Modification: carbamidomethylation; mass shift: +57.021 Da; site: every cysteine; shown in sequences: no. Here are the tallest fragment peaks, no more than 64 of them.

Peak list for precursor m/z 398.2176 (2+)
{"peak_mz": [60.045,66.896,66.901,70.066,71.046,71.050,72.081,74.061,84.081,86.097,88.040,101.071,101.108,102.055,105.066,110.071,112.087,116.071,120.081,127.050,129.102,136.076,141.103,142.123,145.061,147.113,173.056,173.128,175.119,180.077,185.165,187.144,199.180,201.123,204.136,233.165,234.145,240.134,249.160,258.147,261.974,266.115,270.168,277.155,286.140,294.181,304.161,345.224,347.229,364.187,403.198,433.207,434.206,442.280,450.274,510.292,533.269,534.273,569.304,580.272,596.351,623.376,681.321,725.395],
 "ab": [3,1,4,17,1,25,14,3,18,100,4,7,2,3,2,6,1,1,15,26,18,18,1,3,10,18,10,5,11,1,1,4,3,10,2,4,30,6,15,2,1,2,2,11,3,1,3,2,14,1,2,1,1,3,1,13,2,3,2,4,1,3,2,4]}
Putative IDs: {"GDLYLSK": "98%"}
Modified residues: none | Calculated monoisotopic mass: 794.4174 Da | Mass error: +4.1 ppm | Matched intensity: 60% | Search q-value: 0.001 | From protein: Serpin B6 (SERPINB6, A0A8C0T7M8) | Protein positions: 329-335 | Measured neutral mass: 794.421 Da
Fragment annotation: 147.113 (y1); 234.145 (y2); 347.229 (y3); 510.292 (y4); 623.376 (y5); 173.056 (b2); 286.140 (b3); 129.102 (y1-H2O); 145.061 (a2); 258.147 (a3); 173.128 (int LS-CO); 201.123 (int LS); 249.160 (int LY-CO); 277.155 (int LY); 364.187 (int YLS); 60.045 (immonium S); 84.081 (immonium K-NH3); 86.097 (immonium L/I); 88.040 (immonium D); 101.108 (immonium K); 136.076 (immonium Y)

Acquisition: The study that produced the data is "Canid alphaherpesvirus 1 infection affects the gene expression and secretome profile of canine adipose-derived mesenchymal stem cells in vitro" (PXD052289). This one is from Canis lupus familiaris. The study asks how infection with canid alphaherpesvirus 1 changes canine adipose-derived mesenchymal stem cells. Cells from six donor dogs were left uninfected or infected, and the proteins they secreted into serum-free medium over 48 hours were profiled by label-free LC-MS/MS. Sample details: material: secretome (conditioned medium) of adipose-derived mesenchymal stem cells; medium: DMEM low glucose. enzyme=trypsin. MS instrument: Q Exactive Plus.